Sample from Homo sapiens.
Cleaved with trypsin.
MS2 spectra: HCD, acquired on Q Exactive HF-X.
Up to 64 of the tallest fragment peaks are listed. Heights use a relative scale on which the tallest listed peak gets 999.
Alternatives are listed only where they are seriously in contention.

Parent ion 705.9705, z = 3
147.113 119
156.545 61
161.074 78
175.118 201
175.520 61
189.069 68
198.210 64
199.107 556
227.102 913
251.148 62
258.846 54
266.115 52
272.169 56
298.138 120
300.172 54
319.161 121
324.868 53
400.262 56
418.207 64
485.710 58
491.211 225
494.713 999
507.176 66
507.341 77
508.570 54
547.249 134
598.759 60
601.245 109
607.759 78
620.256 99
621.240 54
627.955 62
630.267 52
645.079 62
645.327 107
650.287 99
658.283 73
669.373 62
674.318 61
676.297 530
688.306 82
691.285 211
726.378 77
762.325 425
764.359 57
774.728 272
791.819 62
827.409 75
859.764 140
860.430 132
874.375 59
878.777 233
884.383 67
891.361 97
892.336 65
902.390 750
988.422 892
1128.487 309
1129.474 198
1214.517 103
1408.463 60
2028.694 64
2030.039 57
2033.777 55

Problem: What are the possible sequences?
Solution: KSCVEEPEPEPEAAEGDGDK
Est. probability: 99%

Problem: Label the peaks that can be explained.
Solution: 147.113 = y1, 319.161 = y3, 491.211 = y5, 620.256 = y6, 691.285 = y7, 762.325 = y8, 891.361 = y9, 988.422 = y10, 494.713 = y10 2+, 1214.517 = y12, 607.759 = y12 2+, 418.207 = b4, 547.249 = b5, 676.297 = b6, 902.390 = b8, 1128.487 = b10, 485.710 = y10-H2O 2+, 598.759 = y12-H2O 2+, 199.107 = b2-NH3, 658.283 = b6-H2O, 884.383 = b8-H2O, 227.102 = int EP, 298.138 = int PEA

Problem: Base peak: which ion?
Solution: The peak at m/z 494.713 is y10 2+: the last 10 residues (PEAAEGDGDK), charge 2+.

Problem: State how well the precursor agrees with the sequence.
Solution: By calculation the m/z is 705.9723, which means an error of -2.5 ppm.